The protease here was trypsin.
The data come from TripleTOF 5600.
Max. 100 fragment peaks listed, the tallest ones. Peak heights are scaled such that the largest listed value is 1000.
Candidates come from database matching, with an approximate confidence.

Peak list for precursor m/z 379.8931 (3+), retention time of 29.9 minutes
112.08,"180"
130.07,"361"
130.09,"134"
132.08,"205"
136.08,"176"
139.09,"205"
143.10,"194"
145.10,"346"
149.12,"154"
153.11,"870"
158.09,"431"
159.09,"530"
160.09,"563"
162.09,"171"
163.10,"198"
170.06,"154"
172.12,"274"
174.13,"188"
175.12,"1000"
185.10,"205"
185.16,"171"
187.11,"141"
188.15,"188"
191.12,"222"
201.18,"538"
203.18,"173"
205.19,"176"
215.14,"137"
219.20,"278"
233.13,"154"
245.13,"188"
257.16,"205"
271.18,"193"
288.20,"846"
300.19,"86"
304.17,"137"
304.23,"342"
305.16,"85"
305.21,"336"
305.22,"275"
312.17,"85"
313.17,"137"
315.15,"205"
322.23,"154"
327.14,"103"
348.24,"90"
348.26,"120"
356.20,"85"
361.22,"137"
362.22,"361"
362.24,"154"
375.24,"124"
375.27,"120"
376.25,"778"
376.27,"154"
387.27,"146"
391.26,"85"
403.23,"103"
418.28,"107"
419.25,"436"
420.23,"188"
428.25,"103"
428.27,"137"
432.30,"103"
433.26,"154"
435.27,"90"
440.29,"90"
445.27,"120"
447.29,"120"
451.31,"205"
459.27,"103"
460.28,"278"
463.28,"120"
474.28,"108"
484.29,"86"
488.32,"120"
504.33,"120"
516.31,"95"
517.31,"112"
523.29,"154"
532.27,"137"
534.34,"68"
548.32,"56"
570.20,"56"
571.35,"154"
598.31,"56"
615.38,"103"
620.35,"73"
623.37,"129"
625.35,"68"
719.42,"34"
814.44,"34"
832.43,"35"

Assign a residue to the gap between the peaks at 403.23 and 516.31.
gap=113.08; residue=leucine or isoleucine (L/I); residue mass=113.08

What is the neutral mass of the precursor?
Using (m/z − 1.00728) × 3, the mass is 1136.657 Da.

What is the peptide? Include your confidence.
[iTRAQ8plex]-AM[Oxidation]VLDLR, 99%

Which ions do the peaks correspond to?
y1 (175.12) | y2 (288.20) | b1 (376.25) | y1-NH3 (158.09) | intact tag (305.21) | y2-NH3 (271.18) | b2 (523.29) | a1 (348.26) | y3 (403.23) | y5 (615.38) | y4 (516.31)

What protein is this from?
Proteasome activator complex subunit 2 (PSME2, A0ABI7ZZT3), residues 218 to 224.

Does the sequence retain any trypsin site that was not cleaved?
None.